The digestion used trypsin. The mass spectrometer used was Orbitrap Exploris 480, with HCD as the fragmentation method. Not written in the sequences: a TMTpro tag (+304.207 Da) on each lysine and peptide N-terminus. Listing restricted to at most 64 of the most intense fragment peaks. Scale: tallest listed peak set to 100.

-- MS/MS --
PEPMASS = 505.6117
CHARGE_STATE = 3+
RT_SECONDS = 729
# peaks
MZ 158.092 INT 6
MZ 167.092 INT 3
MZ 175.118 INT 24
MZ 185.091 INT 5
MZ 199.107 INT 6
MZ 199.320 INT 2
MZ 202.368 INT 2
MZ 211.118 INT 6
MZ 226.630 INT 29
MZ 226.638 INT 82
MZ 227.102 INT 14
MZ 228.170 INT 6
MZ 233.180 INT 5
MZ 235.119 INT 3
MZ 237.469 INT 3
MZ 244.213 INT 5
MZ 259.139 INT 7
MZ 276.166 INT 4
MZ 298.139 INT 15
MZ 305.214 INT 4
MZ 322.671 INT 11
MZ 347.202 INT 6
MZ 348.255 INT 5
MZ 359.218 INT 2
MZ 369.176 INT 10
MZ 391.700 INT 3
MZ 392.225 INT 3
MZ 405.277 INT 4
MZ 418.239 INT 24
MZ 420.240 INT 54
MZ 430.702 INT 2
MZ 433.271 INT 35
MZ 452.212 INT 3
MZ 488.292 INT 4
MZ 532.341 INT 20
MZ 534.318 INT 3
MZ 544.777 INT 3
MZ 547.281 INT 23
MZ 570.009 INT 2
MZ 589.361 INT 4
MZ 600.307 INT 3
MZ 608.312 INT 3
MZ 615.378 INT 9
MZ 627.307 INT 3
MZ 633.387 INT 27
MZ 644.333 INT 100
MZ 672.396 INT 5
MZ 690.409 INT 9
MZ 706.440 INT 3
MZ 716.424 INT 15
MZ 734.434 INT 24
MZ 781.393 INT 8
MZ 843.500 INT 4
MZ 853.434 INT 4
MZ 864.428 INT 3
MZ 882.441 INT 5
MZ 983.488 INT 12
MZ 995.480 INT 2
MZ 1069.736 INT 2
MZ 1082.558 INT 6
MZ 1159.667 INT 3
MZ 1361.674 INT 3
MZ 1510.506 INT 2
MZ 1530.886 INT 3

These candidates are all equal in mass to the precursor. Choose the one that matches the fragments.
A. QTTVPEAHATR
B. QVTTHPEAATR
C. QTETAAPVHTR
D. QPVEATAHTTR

Option: B; peptide: QVTTHPEAATR. Count the b and y ions that match: 8 for A, 15 for B, 5 for C and 4 for D.

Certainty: very high, 99%
Peak assignments: y1 = 175.12, y2 = 276.17, y3 = 347.20, y4 = 418.24, y5 = 547.28, y6 = 644.33, y6(2+) = 322.67, y7 = 781.39, y8 = 882.44, y9 = 983.49, y10 = 1082.56, b1 = 433.27, b2 = 532.34, b3 = 633.39, b4 = 734.43, y1-17 = 158.09, y2-17 = 259.14, y6-17 = 627.31, y8-18 = 864.43, b3-18 = 615.38, b4-18 = 716.42, a1 = 405.28, a4 = 706.44, int. PE-28 = 199.11, int. PE = 227.10, int. HP = 235.12, int. PEA = 298.14, int. PEAA = 369.18, cleaved tag = 305.21